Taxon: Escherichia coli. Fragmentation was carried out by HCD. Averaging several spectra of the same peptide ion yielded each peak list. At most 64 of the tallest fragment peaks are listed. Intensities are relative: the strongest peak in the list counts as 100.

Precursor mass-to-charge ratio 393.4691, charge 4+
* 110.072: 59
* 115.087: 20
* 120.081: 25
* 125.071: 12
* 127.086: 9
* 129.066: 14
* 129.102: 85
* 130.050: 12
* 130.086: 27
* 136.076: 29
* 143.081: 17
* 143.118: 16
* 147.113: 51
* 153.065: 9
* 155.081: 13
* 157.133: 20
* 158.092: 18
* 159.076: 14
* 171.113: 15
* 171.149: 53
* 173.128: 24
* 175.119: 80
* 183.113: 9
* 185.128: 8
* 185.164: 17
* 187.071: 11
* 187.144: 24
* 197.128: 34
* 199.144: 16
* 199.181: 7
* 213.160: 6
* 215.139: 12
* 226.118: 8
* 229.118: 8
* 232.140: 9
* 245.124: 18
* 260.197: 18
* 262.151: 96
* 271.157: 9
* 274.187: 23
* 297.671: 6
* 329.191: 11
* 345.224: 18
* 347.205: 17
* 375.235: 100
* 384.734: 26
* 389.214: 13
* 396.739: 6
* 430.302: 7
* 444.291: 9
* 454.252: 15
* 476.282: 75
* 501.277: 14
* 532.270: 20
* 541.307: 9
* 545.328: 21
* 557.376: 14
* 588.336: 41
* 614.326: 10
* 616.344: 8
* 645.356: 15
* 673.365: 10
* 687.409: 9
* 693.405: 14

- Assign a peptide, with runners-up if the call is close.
  KGGLHTVVDSTTLSR (99%)

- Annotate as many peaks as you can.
  110.072 → immonium H
158.092 → y1-NH3
175.119 → y1
226.118 → b3-NH3
245.124 → y2-NH3
262.151 → y2
297.671 → b6(2+)
347.205 → b7(2+)
375.235 → y3
389.214 → parent-NH3(4+)
396.739 → b8(2+)
454.252 → b9(2+)
476.282 → y4
693.405 → b7

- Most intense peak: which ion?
  That's y3 at m/z 375.235, in other words the last 3 residues (LSR), charge 1+.

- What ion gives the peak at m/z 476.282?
  mz=476.282; ion=y4; description=the last 4 residues (TLSR), charge 1+

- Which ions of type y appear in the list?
  y1, y2, y3 and y4.